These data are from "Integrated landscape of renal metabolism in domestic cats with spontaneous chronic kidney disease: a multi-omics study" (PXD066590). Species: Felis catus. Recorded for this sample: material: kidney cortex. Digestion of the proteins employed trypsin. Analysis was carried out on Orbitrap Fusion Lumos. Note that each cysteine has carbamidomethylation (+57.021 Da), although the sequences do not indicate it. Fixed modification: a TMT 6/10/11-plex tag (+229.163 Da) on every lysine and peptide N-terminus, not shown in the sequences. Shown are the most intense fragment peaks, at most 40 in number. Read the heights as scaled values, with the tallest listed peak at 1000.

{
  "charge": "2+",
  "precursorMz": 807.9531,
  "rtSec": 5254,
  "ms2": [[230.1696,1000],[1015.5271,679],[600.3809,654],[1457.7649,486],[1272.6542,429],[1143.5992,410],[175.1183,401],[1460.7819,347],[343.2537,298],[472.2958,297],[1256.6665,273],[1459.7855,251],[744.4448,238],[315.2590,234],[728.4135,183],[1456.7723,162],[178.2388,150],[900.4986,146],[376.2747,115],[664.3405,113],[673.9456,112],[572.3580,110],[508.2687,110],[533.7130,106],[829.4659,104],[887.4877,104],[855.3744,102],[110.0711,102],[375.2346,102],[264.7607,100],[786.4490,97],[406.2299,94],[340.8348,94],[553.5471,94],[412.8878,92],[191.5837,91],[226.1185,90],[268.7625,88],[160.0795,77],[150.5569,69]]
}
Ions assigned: 175.12 y1 +R | 600.38 y5 | 786.45 y7 +AD | 887.49 y8 +T | 1272.65 y11 +EQQ | 343.25 b1 +I | 472.30 b2 +E | 728.41 b4 +QQ | 829.47 b5 +T | 900.50 b6 +A | 1015.53 b7 +D | 1256.67 b9 +QL | 315.26 a1 | 572.36 a3 | 230.17 whole tag
Peptide matches:
1) IEQQTADQLLAR [secure]
Formula: C66[13C]4H120N19[15N]O23
Calculated monoisotopic mass: 1613.8940 Da
Mass error: -1.4 ppm
Bonds covered: 8 of 11
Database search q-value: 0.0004
Protein's organism: Felis catus
Measured neutral mass: 1613.892 Da
Stretches of unproven order: Q8-L9, L10-A11